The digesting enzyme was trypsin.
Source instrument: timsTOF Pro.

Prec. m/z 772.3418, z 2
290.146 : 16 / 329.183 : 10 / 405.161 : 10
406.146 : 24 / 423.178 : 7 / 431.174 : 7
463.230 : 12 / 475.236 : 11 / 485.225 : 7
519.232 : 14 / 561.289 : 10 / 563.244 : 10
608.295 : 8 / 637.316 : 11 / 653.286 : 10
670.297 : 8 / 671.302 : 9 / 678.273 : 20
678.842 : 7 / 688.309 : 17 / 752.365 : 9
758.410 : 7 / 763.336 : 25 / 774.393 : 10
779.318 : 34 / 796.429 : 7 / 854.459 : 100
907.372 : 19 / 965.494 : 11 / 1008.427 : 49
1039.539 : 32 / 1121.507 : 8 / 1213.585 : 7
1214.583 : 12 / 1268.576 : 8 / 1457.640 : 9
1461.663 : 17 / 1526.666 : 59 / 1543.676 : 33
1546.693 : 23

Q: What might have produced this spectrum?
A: QM[Oxidation]FLTQTDTGDDR
Conf.: high

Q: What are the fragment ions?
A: {"290.146": "y2", "405.161": "b3-H2O", "406.146": "b3-NH3", "519.232": "b4-NH3", "563.244": "y5", "678.273": "y6", "763.336": "precursor-H2O++", "779.318": "y7", "907.372": "y8", "1008.427": "y9", "1121.507": "y10", "1268.576": "y11", "1543.676": "precursor"}